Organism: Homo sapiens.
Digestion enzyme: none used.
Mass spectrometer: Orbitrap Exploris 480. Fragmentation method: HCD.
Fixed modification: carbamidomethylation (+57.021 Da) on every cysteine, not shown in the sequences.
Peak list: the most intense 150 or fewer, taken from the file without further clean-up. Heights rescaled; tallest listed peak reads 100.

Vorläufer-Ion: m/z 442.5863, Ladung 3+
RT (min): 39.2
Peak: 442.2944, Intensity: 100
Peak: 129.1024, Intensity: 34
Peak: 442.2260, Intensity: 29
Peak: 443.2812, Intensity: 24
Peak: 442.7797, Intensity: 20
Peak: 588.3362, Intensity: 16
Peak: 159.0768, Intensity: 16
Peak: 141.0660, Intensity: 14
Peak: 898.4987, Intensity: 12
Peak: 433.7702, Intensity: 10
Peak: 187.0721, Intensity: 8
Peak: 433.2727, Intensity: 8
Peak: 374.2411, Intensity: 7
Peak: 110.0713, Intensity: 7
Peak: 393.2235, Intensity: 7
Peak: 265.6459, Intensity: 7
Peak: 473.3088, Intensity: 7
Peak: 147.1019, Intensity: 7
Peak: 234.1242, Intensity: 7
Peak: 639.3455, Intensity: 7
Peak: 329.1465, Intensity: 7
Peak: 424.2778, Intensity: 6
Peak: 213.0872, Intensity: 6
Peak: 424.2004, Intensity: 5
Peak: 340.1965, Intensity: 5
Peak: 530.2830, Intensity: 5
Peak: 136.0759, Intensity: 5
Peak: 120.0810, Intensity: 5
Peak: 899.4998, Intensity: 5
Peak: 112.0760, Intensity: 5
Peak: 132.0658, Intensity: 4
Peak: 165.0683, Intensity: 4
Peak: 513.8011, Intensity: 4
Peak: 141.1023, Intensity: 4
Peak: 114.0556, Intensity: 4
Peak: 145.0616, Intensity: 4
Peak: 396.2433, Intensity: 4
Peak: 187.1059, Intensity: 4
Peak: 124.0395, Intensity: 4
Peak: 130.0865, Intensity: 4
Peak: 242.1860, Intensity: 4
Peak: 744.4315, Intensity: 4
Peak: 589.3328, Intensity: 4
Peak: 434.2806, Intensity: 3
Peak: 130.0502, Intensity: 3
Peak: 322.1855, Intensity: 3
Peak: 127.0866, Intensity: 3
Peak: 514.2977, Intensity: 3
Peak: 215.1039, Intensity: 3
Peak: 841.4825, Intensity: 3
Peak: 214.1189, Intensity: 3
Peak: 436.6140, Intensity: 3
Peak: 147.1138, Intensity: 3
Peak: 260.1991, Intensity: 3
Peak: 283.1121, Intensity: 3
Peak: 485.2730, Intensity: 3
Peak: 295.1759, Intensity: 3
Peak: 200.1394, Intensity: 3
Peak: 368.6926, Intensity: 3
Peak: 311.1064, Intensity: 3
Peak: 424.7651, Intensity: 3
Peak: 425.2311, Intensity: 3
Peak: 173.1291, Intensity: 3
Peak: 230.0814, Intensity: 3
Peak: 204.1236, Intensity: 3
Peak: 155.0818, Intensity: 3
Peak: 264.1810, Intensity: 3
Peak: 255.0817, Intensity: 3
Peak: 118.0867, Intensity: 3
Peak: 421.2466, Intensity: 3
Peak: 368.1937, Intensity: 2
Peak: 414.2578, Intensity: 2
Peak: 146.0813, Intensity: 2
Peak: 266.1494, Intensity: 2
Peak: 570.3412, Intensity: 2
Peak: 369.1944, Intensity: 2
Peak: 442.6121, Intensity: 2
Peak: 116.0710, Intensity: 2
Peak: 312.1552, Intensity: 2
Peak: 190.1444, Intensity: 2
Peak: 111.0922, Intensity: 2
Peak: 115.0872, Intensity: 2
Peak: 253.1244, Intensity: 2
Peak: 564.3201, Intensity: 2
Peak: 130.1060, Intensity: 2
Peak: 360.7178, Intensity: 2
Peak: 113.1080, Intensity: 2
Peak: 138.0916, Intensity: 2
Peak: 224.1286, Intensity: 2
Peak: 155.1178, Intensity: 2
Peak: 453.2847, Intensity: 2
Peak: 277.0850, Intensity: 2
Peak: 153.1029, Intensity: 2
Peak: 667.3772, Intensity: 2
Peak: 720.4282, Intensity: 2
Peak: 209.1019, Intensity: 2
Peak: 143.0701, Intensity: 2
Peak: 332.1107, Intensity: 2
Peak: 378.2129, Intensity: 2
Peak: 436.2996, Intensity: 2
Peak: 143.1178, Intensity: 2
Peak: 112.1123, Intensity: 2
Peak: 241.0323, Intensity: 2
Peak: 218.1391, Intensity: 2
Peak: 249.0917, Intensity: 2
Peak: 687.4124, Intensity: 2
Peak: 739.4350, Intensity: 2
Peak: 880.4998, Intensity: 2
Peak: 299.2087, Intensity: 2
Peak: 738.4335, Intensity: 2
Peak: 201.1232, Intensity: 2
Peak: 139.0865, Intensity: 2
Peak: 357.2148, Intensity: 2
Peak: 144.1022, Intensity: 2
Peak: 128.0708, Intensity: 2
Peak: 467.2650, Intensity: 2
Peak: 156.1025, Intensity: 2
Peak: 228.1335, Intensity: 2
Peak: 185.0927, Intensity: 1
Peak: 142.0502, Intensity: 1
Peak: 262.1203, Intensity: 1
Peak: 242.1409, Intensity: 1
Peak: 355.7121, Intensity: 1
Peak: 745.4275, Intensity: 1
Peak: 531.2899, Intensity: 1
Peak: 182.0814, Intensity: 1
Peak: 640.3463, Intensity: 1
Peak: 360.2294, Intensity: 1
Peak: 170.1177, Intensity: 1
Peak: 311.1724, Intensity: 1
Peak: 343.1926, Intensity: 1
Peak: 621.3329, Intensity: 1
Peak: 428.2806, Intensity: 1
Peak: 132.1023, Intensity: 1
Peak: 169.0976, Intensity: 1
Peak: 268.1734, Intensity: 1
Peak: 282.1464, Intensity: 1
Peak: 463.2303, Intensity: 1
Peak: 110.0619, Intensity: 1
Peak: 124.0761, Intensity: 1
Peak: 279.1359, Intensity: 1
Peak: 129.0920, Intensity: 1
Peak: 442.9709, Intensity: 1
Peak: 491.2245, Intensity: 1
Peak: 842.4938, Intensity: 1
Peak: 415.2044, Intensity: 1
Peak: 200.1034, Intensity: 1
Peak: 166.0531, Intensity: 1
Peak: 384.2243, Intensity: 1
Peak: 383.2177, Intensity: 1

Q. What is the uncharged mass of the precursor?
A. Taking the proton mass 1.00728 off the m/z and then multiplying by 3 gives 1324.737 Da.

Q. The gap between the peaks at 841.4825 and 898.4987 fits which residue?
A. For a gap of 57.0162, the match is glycine (G), with residue mass 57.0215.

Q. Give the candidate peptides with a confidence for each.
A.
  GELKGPGVDVNLK (99%)

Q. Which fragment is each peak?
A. y1 +K (147.1138), y2 +L (260.1991), y3 +N (374.2411), y4 +V (473.3088), y5 +D (588.3362), y6 +V (687.4124), y7 +G (744.4315), y8 +P (841.4825), y8^2 (421.2466), y9 +G (898.4987), y10^2 +K (513.8011), y11^2 +L (570.3412), b2 +GE (187.0721), b5 +LKG (485.2730), b7 +PG (639.3455), y1-H2O (129.1024), y1-NH3 (130.0865), y2-H2O (242.1860), y3-NH3 (357.2148), y9-H2O (880.4998), b3-H2O (282.1464), b5-H2O (467.2650), b6-H2O (564.3201), b7-H2O (621.3329), b7-H2O^2 (311.1724), a2 (159.0768), internal LKG (299.2087), internal DVN (329.1465), internal KGPG (340.1965), y1-H2O+i (130.1060), y10^2+i (514.2977), b7+i (640.3463), y9+i (899.4998)